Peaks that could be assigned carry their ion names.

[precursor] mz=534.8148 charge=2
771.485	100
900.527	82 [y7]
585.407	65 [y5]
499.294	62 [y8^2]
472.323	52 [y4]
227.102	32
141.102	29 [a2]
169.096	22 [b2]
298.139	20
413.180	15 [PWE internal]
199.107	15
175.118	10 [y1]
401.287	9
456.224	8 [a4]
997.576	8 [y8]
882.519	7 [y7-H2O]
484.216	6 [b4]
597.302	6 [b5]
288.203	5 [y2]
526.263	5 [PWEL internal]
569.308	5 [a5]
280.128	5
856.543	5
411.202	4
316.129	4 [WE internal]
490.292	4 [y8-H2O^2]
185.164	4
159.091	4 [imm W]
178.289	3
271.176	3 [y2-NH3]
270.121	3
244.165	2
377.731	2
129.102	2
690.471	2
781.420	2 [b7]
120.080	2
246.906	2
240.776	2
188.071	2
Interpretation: APWELIAIR (confidence 75%)
Neutral mass: 1067.615 Da

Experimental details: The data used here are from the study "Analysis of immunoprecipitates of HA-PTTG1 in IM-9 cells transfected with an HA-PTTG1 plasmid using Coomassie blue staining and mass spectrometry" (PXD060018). This sample is of Homo sapiens origin. Digestion: trypsin. MS instrument: LTQ Orbitrap | fragmentation: HCD.